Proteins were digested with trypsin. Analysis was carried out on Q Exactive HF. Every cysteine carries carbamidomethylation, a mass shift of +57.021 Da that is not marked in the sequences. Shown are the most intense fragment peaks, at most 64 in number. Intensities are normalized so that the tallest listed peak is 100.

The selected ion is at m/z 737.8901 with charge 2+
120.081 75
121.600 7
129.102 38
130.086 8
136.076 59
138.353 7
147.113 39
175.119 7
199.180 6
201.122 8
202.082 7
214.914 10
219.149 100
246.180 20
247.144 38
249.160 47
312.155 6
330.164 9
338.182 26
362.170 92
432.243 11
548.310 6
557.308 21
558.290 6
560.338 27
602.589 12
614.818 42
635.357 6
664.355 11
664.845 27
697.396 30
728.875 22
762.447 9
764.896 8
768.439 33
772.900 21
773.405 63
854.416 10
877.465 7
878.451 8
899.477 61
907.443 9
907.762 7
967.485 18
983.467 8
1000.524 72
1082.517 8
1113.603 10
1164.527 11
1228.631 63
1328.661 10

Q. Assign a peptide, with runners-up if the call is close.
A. FVDLTMAHKGEVK
How sure: 0.99
Also possible: none close

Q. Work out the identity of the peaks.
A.
- a2, 219.149
- b3, 362.170
- immonium F, 120.081
- y9, 1000.524
- y11, 1228.631
- y8, 899.477
- y11 2+, 614.818
- y1, 147.113
- b2, 247.144
- y1-H2O, 129.102
- y7, 768.439
- y6, 697.396
- b12 2+, 664.845
- y5, 560.338
- precursor-H2O 2+, 728.875
- y10 2+, 557.308
- y2, 246.180
- y4, 432.243
- y12 2+, 664.355
- y10, 1113.603
- b12, 1328.661
- internal-DLT, 330.164
- y1-NH3, 130.086
- internal-DLT-H2O, 312.155
- b5-H2O, 558.290

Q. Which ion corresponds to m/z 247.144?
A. The signal at m/z 247.144 is annotated b2: the first 2 residues (FV), charge 1+.